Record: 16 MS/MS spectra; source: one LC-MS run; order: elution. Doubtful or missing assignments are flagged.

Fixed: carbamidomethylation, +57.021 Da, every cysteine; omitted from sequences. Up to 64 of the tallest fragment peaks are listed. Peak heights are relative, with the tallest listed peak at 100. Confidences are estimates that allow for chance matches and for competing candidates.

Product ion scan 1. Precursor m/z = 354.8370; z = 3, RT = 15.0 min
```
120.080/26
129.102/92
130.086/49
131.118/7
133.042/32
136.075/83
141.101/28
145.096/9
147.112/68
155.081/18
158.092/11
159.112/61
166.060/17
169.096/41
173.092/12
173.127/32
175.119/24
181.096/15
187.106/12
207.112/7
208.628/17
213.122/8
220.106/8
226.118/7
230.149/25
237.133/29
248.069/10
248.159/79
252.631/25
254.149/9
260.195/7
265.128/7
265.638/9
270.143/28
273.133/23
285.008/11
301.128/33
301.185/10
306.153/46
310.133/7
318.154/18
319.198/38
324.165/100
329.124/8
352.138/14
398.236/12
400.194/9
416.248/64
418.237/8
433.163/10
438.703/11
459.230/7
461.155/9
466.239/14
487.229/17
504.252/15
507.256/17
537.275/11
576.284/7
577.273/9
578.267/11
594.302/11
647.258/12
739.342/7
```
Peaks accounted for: 129.102 (y(1)-H2O), 130.086 (y(1)-NH3), 133.042 (imm. C(cam)), 136.075 (imm. Y), 145.096 (int(AT-CO)), 147.112 (y(1)), 155.081 (int(AT-H2O)), 159.112 (a(2)), 169.096 (b(2)-H2O), 173.092 (int(AT)), 187.106 (b(2)), 208.628 (y(4)²⁺), 230.149 (y(2)-H2O), 237.133 (int(VH)), 248.159 (y(2)), 270.143 (int(PAT)), 273.133 (int(HY-CO)), 301.128 (int(HY)), 301.185 (y(3)-H2O), 306.153 (b(3)-H2O), 319.198 (y(3)), 324.165 (b(3)), 329.124 (int(CPA)), 398.236 (y(4)-H2O), 400.194 (int(VHY)), 416.248 (y(4)), 438.703 (y(7)²⁺), 459.230 (a(4)), 461.155 (int(HYC)), 487.229 (b(4)), 576.284 (y(5)), 647.258 (b(5)), 739.342 (y(6))
Assignment: SVHYCPATK
Confidence: near certain, 99%

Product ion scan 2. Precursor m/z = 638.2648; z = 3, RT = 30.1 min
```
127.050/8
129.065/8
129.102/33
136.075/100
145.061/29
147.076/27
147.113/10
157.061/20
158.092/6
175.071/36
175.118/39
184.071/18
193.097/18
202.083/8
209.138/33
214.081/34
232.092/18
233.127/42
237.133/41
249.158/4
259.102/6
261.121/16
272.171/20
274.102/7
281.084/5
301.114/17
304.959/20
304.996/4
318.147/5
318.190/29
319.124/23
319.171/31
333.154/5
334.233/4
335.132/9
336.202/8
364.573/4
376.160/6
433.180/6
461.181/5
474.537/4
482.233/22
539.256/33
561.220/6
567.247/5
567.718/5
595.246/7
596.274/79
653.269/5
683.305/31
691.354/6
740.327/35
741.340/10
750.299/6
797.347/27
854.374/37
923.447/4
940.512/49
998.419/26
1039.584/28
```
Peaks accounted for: no ion series assigned
Assignment: no reliable match

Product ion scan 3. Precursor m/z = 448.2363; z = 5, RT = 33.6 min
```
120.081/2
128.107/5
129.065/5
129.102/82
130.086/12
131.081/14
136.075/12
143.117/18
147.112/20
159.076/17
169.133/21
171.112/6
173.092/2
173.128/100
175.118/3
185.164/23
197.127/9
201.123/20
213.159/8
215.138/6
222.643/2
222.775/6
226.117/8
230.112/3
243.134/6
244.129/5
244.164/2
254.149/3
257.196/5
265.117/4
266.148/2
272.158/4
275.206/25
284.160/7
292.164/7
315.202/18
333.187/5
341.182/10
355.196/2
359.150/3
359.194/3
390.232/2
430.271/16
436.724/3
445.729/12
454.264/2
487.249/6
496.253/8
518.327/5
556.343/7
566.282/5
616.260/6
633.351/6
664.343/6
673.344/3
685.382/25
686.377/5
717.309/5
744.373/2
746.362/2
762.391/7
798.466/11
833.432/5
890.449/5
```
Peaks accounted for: 129.065 (int(GA)), 129.102 (y(1)-H2O), 130.086 (y(1)-NH3), 131.081 (int(TG-CO)), 136.075 (imm. Y), 143.117 (int(GI-CO)), 147.112 (y(1)), 159.076 (int(TG)), 169.133 (int(PV-CO)), 171.112 (int(GI)), 173.092 (int(AT)), 173.128 (a(2)), 197.127 (int(PV)), 201.123 (b(2)), 215.138 (int(LT)), 230.112 (int(ATG)), 243.134 (int(IE)), 244.129 (int(DK)), 254.149 (int(LTG-H2O)), 257.196 (y(2)-H2O), 272.158 (int(LTG)), 275.206 (y(2)), 284.160 (b(3)-H2O), 292.164 (int(YK)), 341.182 (b(4)-H2O), 355.196 (int(PVSA)), 359.194 (b(4)), 390.232 (y(3)), 436.724 (y(8)-H2O²⁺), 445.729 (y(8)²⁺), 454.264 (b(5)-H2O), 487.249 (y(9)-H2O²⁺), 496.253 (y(9)²⁺), 518.327 (y(4)), 566.282 (y(11)-H2O²⁺), 633.351 (y(5)), 664.343 (y(13)-H2O²⁺), 673.344 (y(13)²⁺), 746.362 (b(7)-H2O), 762.391 (y(6)), 833.432 (y(7)), 890.449 (y(8))
Assignment: SLTGIEYKPVSATGAEDKDKK
Confidence: near certain, 99%

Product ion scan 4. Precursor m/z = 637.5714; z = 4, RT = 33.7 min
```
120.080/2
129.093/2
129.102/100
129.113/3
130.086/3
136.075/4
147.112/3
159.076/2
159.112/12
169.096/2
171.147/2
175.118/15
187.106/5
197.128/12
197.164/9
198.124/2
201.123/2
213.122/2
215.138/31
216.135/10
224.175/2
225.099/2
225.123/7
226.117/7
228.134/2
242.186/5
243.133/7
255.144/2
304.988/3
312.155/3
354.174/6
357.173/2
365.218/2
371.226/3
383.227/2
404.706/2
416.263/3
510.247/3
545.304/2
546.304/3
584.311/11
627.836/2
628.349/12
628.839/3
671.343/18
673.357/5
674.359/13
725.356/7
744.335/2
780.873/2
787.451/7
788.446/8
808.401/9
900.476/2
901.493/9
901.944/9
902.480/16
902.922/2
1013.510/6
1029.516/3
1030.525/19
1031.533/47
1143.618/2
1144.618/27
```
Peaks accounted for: 129.113 (imm. R), 175.118 (y(1)), 215.138 (a(2)), 225.123 (b(2)-H2O), 243.133 (b(2)), 255.144 (y(2)-NH3), 312.155 (b(3)-H2O), 354.174 (int(PQQ)), 404.706 (y(7)²⁺), 584.311 (y(5)), 671.343 (y(6)), 725.356 (y(13)²⁺), 780.873 (y(14)-NH3²⁺), 808.401 (y(7)), 901.944 (y(16)²⁺), 1031.533 (y(9)-H2O)
Assignment: ELSVTSKPQQPSESQLHSPSQPR
Confidence: very likely, 90%

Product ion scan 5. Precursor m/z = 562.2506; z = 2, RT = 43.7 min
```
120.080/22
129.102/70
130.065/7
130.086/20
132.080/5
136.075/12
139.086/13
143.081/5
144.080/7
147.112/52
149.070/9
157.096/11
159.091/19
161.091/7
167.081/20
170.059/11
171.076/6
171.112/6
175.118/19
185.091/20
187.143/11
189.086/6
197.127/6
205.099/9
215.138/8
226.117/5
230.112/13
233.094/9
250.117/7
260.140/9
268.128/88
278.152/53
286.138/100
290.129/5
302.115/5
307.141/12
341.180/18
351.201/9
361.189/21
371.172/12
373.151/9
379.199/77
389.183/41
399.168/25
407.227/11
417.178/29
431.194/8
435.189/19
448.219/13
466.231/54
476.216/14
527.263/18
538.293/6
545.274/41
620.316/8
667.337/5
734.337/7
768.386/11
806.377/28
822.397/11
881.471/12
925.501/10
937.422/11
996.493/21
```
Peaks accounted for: 159.091 (imm. W), 175.118 (y(1)), 290.129 (a(2)), 620.316 (y(5)), 806.377 (y(7)), 937.422 (y(8))
Assignment: WMGESQMVR
Confidence: very likely, 90%

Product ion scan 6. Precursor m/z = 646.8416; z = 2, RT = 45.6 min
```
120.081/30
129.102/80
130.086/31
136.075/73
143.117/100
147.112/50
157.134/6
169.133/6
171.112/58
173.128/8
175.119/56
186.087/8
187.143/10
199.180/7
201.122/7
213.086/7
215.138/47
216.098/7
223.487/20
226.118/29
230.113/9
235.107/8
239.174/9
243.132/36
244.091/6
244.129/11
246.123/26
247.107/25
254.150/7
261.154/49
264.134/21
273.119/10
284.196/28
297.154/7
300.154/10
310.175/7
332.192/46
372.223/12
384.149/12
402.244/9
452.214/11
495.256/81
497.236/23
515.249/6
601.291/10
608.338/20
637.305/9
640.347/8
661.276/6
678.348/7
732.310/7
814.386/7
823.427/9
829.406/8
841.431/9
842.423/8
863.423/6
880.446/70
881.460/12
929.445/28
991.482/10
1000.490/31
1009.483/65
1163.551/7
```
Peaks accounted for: 129.102 (y(1)-H2O), 130.086 (y(1)-NH3), 136.075 (imm. Y), 143.117 (a(2)), 147.112 (y(1)), 171.112 (b(2)), 186.087 (int(AN)), 187.143 (int(TI-CO)), 215.138 (int(TI)), 216.098 (int(NT)), 235.107 (int(YA)), 243.132 (int(IE)), 244.129 (y(2)-NH3), 261.154 (y(2)), 273.119 (int(GNT)), 284.196 (b(3)), 300.154 (int(IEG)), 332.192 (y(3)), 495.256 (y(4)), 608.338 (y(5)), 823.427 (y(7)), 863.423 (y(8)-NH3), 880.446 (y(8)), 991.482 (y(9)-H2O), 1009.483 (y(9))
Assignment: GLIEGNTIYANK
Confidence: near certain, 99%

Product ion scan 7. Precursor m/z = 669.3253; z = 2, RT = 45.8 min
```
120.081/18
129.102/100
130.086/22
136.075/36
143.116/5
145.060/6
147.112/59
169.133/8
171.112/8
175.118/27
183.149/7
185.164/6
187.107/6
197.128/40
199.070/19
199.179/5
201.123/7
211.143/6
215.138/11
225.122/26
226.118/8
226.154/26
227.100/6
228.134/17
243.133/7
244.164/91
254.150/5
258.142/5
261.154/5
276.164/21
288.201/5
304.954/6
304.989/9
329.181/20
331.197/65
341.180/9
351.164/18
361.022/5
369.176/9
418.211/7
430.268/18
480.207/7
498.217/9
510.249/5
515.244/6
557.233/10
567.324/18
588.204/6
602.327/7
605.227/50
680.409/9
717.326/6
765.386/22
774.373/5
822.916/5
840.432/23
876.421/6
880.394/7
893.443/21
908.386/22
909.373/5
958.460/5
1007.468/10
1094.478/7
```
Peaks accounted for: 129.102 (y(1)-H2O), 130.086 (y(1)-NH3), 143.116 (int(LG-CO)), 145.060 (int(GS)), 147.112 (y(1)), 171.112 (int(LG)), 187.107 (int(VS)), 197.128 (a(2)), 225.122 (b(2)), 226.154 (y(2)-H2O), 244.164 (y(2)), 254.150 (a(3)), 258.142 (int(LGS)), 331.197 (y(3)), 341.180 (a(4)), 351.164 (b(4)-H2O), 369.176 (b(4)), 430.268 (y(4)), 480.207 (b(5)-H2O), 498.217 (b(5)), 510.249 (int(CLHV)), 567.324 (y(5)), 680.409 (y(6)), 840.432 (y(7)), 880.394 (a(8)), 908.386 (b(8)), 1007.468 (b(9)), 1094.478 (b(10))
Assignment: (-17.03)-QLGSECLHVSPK
Confidence: near certain, 99%
Likely interfering peptide: MGSGIQYGDAALR, 2+, precursor 669.82. Ions: 175.118 (y(1)), 288.201 (y(2)), 602.327 (y(6)), 765.386 (y(7)), 893.443 (y(8)), 909.373 (b(9))

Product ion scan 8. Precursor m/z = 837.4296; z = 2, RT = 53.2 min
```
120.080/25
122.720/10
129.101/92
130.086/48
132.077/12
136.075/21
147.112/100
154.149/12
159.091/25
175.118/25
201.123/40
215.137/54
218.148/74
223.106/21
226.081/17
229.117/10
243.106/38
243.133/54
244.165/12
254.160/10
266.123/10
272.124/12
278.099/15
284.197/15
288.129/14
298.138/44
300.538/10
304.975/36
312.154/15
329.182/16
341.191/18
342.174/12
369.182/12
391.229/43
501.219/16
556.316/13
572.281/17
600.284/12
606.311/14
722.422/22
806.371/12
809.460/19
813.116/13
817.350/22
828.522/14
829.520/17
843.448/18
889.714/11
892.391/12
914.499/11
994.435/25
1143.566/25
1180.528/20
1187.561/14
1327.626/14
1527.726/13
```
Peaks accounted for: 129.101 (y(1)-H2O), 130.086 (y(1)-NH3), 147.112 (y(1)), 159.091 (imm. W), 201.123 (y(2)-NH3), 218.148 (y(2)), 329.182 (y(3)-H2O), 369.182 (b(3)-NH3), 556.316 (b(5)), 572.281 (b(10)²⁺), 843.448 (b(7)), 914.499 (b(8)), 1143.566 (b(10)), 1527.726 (b(14))
Assignment: RTQVATWANDALEAK
Confidence: very likely, 90%

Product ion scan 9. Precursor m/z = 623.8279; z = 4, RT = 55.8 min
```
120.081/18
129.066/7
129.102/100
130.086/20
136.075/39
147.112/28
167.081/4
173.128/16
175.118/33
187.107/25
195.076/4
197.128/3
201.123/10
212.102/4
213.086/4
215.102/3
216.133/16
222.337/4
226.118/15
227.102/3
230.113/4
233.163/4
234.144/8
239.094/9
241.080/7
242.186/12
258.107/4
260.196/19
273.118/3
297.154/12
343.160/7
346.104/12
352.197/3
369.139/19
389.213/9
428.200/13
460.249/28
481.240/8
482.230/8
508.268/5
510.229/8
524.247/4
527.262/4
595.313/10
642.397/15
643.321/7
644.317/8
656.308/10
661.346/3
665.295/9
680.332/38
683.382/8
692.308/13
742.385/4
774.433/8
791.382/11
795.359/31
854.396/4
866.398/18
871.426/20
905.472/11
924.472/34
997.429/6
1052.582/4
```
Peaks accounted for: 120.081 (imm. F), 129.102 (y(1)-H2O), 130.086 (y(1)-NH3), 136.075 (imm. Y), 147.112 (y(1)), 230.113 (a(2)), 241.080 (b(2)-NH3), 242.186 (y(2)-H2O), 258.107 (b(2)), 260.196 (y(2)), 369.139 (b(3)-NH3), 481.240 (b(4)-H2O), 482.230 (b(4)-NH3), 683.382 (y(11)²⁺), 854.396 (b(7)-NH3), 871.426 (b(7)), 924.472 (y(7)), 1052.582 (y(8))
Assignment: QEQLKEDQQTVLKPQFYEIK
Confidence: very likely, 90%

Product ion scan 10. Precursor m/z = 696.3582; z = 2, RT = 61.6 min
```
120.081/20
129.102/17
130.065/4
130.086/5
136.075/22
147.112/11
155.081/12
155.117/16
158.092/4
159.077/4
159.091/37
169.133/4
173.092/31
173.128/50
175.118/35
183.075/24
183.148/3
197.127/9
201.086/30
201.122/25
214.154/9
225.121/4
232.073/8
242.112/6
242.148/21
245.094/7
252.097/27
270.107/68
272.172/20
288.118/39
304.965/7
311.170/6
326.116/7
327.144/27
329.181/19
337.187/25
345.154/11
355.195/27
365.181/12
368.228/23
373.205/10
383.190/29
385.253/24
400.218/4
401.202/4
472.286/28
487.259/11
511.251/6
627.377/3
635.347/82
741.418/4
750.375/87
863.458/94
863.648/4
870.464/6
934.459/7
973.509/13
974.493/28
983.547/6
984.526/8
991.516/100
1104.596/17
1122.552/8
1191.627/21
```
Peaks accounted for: 136.075 (imm. Y), 158.092 (y(1)-NH3), 159.077 (int(AS)), 173.092 (a(2)), 173.128 (int(SI-CO)), 175.118 (y(1)), 183.075 (b(2)-H2O), 201.086 (b(2)), 201.122 (int(SI)), 214.154 (int(IQ-CO)), 242.148 (int(IQ)), 270.107 (b(3)-H2O), 288.118 (b(3)), 311.170 (int(SIQ-H2O)), 329.181 (int(SIQ)), 368.228 (y(3)-NH3), 373.205 (a(4)), 383.190 (b(4)-H2O), 385.253 (y(3)), 400.218 (int(ASIQ)), 401.202 (b(4)), 472.286 (y(4)), 487.259 (y(8)-H2O²⁺), 511.251 (b(5)-H2O), 635.347 (y(5)), 750.375 (y(6)), 863.458 (y(7)), 973.509 (y(8)-H2O), 974.493 (y(8)-NH3), 991.516 (y(8)), 1104.596 (y(9)), 1191.627 (y(10))
Assignment: EASIQIDYSPLR
Confidence: near certain, 99%

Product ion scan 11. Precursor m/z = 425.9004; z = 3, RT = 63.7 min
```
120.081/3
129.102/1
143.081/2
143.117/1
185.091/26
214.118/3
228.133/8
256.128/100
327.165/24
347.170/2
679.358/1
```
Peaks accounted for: 120.081 (imm. F), 129.102 (y(1)-H2O), 347.170 (b(3))
Assignment: FAQVVLQDLDK
Confidence: toss-up, 60%

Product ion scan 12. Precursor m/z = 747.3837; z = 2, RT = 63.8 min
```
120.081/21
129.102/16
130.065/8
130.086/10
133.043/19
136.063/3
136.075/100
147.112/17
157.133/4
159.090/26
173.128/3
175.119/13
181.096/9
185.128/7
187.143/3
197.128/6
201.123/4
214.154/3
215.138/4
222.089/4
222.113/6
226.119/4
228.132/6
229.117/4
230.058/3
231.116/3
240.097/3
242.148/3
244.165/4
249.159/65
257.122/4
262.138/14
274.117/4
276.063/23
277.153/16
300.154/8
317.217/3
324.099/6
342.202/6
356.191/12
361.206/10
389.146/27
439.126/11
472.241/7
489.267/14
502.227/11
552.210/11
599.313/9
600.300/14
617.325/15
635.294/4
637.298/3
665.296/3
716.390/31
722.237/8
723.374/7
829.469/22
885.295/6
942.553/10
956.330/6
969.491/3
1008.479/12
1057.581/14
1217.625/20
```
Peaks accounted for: 129.102 (y(1)-H2O), 130.086 (y(1)-NH3), 133.043 (imm. C(cam)), 136.075 (imm. Y), 147.112 (y(1)), 201.123 (int(DL-CO)), 228.132 (int(VQ)), 229.117 (int(DL)), 249.159 (a(2)), 257.122 (int(QQ)), 262.138 (y(2)), 276.063 (int(CD)), 277.153 (b(2)), 324.099 (int(YC)), 342.202 (int(DLL)), 356.191 (int(VQQ)), 361.206 (y(3)), 389.146 (int(CDL)), 439.126 (int(YCD)), 472.241 (y(4)-NH3), 489.267 (y(4)), 502.227 (int(CDLL)), 552.210 (b(4)), 599.313 (y(5)-H2O), 600.300 (y(5)-NH3), 617.325 (y(5)), 637.298 (a(5)), 665.296 (b(5)), 716.390 (y(6)), 829.469 (y(7)), 942.553 (y(8)), 1057.581 (y(9)), 1217.625 (y(10))
Assignment: LYCDLLVQQVDK
Confidence: near certain, 99%

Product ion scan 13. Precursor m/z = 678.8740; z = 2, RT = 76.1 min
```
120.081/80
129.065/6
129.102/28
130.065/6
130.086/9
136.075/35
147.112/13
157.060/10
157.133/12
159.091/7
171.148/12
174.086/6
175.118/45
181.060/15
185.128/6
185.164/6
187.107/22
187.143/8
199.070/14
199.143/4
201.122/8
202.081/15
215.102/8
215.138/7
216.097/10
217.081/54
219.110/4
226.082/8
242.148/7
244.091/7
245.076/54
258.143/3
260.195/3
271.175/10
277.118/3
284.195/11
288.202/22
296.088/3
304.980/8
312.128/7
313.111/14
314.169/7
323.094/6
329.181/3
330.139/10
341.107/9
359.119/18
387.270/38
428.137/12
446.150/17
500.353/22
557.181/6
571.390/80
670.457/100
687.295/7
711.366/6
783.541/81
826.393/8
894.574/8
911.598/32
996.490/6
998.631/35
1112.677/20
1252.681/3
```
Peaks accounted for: 157.133 (int(AI-CO)), 174.086 (int(NS-CO)), 175.118 (y(1)), 185.128 (int(AI)), 202.081 (int(NS)), 216.097 (int(SQ)), 217.081 (a(2)), 226.082 (int(EN-H2O)), 242.148 (int(QL)), 244.091 (int(EN)), 245.076 (b(2)), 271.175 (y(2)-NH3), 284.195 (int(LVA)), 288.202 (y(2)), 312.128 (int(NSQ-H2O)), 329.181 (int(SQL)), 330.139 (int(NSQ)), 341.107 (b(3)-H2O), 359.119 (b(3)), 387.270 (y(3)), 428.137 (b(4)-H2O), 446.150 (b(4)), 500.353 (y(4)), 557.181 (b(5)-NH3), 571.390 (y(5)), 670.457 (y(6)), 687.295 (b(6)), 783.541 (y(7)), 894.574 (y(8)-NH3), 911.598 (y(8)), 998.631 (y(9)), 1112.677 (y(10))
Assignment: DENSQLVAIVLR
Confidence: near certain, 99%

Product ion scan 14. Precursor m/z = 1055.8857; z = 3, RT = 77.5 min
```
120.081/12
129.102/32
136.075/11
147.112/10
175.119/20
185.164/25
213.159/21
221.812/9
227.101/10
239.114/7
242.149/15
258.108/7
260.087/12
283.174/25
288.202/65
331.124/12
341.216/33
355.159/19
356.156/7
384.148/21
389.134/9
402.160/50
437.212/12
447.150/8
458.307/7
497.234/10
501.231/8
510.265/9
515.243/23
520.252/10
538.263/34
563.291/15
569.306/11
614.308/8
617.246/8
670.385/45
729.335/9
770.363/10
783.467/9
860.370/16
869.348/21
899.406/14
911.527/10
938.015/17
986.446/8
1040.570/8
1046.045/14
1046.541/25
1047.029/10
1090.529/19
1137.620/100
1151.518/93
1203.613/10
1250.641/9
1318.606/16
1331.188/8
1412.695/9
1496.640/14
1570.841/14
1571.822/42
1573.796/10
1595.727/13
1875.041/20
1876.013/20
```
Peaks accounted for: no ion series assigned
Assignment: no confident match

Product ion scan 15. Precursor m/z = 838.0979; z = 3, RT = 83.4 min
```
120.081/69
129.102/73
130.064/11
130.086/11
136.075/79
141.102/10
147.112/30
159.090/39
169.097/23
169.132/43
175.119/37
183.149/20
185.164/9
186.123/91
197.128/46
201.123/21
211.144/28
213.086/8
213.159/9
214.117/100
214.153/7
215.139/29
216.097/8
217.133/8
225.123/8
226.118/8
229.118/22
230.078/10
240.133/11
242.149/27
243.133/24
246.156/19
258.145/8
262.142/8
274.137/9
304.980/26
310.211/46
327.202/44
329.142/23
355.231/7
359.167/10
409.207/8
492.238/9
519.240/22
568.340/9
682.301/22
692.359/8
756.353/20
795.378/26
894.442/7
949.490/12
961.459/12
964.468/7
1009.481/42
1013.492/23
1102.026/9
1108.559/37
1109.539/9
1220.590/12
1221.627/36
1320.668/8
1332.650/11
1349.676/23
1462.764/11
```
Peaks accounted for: 120.081 (imm. F), 129.102 (y(1)-H2O), 130.086 (y(1)-NH3), 136.075 (imm. Y), 147.112 (y(1)), 183.149 (a(2)), 211.144 (b(2)), 240.133 (int(SAV-H2O)), 258.145 (int(SAV)), 262.142 (y(2)), 310.211 (b(3)), 409.207 (y(3)), 568.340 (b(5)-H2O), 692.359 (y(6)-CH4SO), 756.353 (y(6)), 949.490 (y(9)-CH4SO), 1013.492 (y(9)), 1320.668 (y(12)-CH4SO)
Assignment: IPVLYGEVEKLEESAVTVM(+15.99)FDK
Confidence: very likely, 90%
Likely interfering peptide: NVIQLVDVLYNEEK, 2+, precursor 838.44. Ions: 214.117 (b(2)), 327.202 (b(3)), 519.240 (y(4)), 682.301 (y(5)), 1009.481 (y(8)), 1221.627 (y(10)), 1462.764 (y(12))

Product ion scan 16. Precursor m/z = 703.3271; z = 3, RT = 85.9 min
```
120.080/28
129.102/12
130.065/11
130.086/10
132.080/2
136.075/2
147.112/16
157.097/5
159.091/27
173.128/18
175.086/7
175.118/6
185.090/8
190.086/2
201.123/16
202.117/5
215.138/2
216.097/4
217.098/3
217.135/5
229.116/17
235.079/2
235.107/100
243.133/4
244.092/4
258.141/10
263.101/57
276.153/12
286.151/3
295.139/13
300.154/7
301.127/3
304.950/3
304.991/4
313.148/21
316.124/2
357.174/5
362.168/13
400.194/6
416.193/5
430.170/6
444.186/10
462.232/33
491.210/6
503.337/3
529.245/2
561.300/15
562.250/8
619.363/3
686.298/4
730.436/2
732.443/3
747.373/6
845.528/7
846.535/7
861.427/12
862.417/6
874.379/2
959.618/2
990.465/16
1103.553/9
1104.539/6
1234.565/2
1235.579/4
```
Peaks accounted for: 120.080 (imm. F), 129.102 (y(1)-H2O), 130.086 (y(1)-NH3), 147.112 (y(1)), 157.097 (int(PS-CO)), 159.091 (imm. W), 185.090 (int(PS)), 201.123 (int(VE-CO)), 215.138 (int(LE-CO)), 216.097 (int(SQ)), 229.116 (int(VE)), 235.107 (a(2)), 243.133 (int(LE)), 244.092 (int(EN)), 258.141 (y(2)-H2O), 263.101 (b(2)), 276.153 (y(2)), 286.151 (int(WV)), 295.139 (int(PSQ-H2O)), 300.154 (int(VEA)), 301.127 (int(NW)), 313.148 (int(PSQ)), 357.174 (int(LEN)), 362.168 (b(3)), 400.194 (int(NWV)), 430.170 (int(ENW)), 444.186 (int(PSQM)), 462.232 (y(3)), 491.210 (b(4)), 561.300 (y(4)), 562.250 (b(5)), 747.373 (y(5)), 861.427 (y(6)), 874.379 (b(8)), 990.465 (y(7)), 1103.553 (y(8)), 1234.565 (y(9))
Assignment: DFVEAPSQMLENWVWEK
Confidence: near certain, 99%

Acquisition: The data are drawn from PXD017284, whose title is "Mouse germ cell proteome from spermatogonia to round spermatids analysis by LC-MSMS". Species: Mus musculus. Sample conditions: material: male germ cells; fraction: fraction 2. Digestion: trypsin. The instrument in this experiment was Q Exactive HF; ions were fragmented by HCD.